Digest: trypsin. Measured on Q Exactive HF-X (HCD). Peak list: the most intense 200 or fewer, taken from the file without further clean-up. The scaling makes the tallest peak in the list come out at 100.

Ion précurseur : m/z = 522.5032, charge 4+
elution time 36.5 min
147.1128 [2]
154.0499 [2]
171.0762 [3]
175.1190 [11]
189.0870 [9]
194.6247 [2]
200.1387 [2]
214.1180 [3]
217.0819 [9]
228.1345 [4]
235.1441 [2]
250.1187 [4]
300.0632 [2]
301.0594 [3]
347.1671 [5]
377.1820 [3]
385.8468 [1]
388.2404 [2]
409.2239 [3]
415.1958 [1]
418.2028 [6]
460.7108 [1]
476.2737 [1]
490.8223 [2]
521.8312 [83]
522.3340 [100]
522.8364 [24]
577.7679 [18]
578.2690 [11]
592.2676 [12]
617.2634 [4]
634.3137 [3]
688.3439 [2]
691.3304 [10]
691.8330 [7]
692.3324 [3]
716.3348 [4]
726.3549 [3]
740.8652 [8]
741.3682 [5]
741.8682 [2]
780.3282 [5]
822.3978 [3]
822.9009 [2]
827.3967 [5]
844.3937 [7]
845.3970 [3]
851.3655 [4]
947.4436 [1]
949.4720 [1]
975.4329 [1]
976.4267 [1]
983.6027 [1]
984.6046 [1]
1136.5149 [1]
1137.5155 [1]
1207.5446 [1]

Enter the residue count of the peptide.
The peptide is 18 residues long.

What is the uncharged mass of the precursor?
2085.984 Da, where the mass equals 4 times (m/z − 1.00728).

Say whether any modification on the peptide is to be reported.
Negative.

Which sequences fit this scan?
1. SELNYVNIPHSNSEDGRR | 0.99

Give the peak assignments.
y1 at 175.12; a2 at 189.09; y3 2+ at 194.62; int LN-CO at 200.14; int VN at 214.12; b2 at 217.08; int LN at 228.13; int NYV at 377.18; y3 at 388.24; y8 2+ at 460.71; y10 2+ at 577.77; y10 2+ iso1 at 578.27; y11 2+ at 634.31; y12 2+ at 691.33; y12 2+ iso1 at 691.83; y12 2+ iso2 at 692.33; y13 2+ at 740.87; y13 2+ iso1 at 741.37; y13 2+ iso2 at 741.87; y14 2+ at 822.40; y14 2+ iso1 at 822.90; y10-H2O at 1136.51; y10-H2O iso1 at 1137.52